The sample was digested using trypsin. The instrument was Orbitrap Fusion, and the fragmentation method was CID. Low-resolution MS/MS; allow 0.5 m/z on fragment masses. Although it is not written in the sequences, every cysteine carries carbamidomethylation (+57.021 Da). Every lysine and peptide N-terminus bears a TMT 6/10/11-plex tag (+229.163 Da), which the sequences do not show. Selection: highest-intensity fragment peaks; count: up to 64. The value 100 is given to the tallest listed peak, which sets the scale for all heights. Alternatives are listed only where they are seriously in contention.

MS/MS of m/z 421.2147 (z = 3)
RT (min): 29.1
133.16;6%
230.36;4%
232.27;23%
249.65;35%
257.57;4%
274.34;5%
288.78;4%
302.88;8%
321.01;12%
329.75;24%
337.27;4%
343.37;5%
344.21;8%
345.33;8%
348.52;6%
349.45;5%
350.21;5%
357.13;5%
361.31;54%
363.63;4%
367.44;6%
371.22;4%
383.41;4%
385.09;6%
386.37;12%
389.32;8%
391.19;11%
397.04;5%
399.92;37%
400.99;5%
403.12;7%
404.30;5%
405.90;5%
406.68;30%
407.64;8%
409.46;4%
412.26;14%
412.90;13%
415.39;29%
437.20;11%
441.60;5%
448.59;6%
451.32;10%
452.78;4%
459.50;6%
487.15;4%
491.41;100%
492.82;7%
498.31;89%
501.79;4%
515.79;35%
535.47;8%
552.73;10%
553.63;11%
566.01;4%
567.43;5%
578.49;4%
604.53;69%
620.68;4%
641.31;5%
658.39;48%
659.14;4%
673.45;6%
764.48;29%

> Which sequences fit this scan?
NFLCHEGR (99%)

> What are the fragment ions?
y2 (232.27) | y3 (361.31) | y4 (498.31) | y4^2 (249.65) | y5 (658.39) | y5^2 (329.75) | y6^2 (386.37) | b2 (491.41) | b3 (604.53) | b3^2 (302.88) | b4 (764.48) | b6^2 (515.79) | b1 or y3-17 (344.21) | precursor-18^3 (415.39)

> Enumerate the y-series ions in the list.
y2, y3, y4, y5 and y6.

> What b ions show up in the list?
b2, b3, b4 and b6.

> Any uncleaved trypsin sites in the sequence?
Zero.

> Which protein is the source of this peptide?
NADH dehydrogenase [ubiquinone] 1 alpha subcomplex assembly factor 3 (Ndufaf3, Q9JKL4), residues 155 to 162.